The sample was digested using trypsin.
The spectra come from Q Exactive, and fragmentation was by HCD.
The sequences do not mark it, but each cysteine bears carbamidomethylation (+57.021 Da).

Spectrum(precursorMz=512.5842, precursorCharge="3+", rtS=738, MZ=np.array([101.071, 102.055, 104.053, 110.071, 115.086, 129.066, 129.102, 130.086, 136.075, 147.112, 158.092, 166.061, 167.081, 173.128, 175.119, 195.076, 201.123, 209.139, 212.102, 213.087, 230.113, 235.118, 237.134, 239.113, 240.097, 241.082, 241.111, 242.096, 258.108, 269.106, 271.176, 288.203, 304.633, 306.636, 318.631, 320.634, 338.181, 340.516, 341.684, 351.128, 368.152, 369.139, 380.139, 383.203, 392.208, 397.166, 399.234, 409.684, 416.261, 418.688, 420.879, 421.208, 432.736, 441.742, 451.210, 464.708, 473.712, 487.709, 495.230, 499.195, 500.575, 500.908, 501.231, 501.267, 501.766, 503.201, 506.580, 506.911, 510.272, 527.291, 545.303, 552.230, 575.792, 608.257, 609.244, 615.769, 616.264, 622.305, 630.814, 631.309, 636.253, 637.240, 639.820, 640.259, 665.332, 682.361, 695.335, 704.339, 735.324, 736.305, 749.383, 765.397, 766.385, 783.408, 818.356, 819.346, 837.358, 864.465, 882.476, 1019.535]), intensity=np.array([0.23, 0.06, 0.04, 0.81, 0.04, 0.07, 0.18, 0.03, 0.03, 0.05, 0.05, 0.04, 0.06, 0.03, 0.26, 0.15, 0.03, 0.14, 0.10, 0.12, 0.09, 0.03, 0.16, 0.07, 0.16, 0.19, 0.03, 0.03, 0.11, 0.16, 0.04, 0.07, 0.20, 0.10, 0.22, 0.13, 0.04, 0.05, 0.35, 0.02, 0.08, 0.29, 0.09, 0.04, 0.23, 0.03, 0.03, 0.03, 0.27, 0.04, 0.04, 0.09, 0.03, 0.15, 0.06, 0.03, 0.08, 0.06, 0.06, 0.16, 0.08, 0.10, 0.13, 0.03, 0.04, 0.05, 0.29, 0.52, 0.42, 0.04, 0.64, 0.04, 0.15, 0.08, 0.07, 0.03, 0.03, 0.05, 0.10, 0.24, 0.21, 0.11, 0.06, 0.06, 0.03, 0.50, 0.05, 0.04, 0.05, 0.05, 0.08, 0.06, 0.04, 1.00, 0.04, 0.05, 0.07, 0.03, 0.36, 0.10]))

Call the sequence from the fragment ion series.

A precursor at m/z 512.5842 with charge 3+ means a neutral mass of 1534.731 Da.

y series, read from the C-terminus, beginning at water plus a proton (19.018):
y1 175.119: +156.101 = R
y2 288.203: +113.084 = L/I
y3 416.261: +128.058 = Q
y4 545.303: +129.042 = E
y5 682.361: +137.058 = H
y6 783.408: +101.047 = T
y7 882.476: +99.068 = V
y8 1019.535: +137.059 = H
Last y ion to whole peptide (MH+): 516.20 = a gap (residues unknown)

Reading, N- to C-terminus: <gap 516.20>HVTHEQLR (unresolved stretches are given as masses). I and L are not distinguished.

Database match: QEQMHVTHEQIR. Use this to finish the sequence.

The gap of 516.20 is QEQM, calculated 516.200.
Its calculated mass is 1534.731 Da, and the precursor gives 1534.731.

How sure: 0.99
Interpreted peaks:
101.07 → a_1
102.06 → immonium E
104.05 → immonium M
110.07 → immonium H
158.09 → y_1-NH3
173.13 → internal VT-CO
175.12 → y_1
201.12 → internal VT
209.14 → internal HV-CO
230.11 → a_2
237.13 → internal HV
239.11 → internal TH
240.10 → b_2-H2O
241.08 → b_2-NH3
241.11 → internal MH-CO
258.11 → b_2
269.11 → internal MH
271.18 → y_2-NH3
288.20 → y_2
318.63 → b_5-H2O++
338.18 → internal HVT
341.68 → y_5++
368.15 → b_3-H2O
369.14 → b_3-NH3
383.20 → y_6-H2O++
392.21 → y_6++
397.17 → internal QMH
399.23 → y_3-NH3
416.26 → y_3
418.69 → b_7-H2O++
432.74 → y_7-H2O++
441.74 → y_7++
487.71 → b_8-NH3++
499.20 → b_4-H2O
501.27 → y_8-H2O++
501.77 → y_8-H2O++ iso1
506.58 → prec-H2O+++
506.91 → prec-NH3+++
510.27 → y_8++
527.29 → y_4-H2O
545.30 → y_4
552.23 → b_9-NH3++
575.79 → y_9++
615.77 → b_10-H2O++
616.26 → b_10-NH3++
630.81 → y_10-H2O++
631.31 → y_10-NH3++
636.25 → b_5-H2O
637.24 → b_5-NH3
639.82 → y_10++
665.33 → y_5-NH3
682.36 → y_5
695.34 → y_11-H2O++
704.34 → y_11++
735.32 → b_6-H2O
736.31 → b_6-NH3
765.40 → y_6-H2O
766.39 → y_6-NH3
783.41 → y_6
837.36 → b_7-NH3
864.47 → y_7-H2O
882.48 → y_7
1019.54 → y_8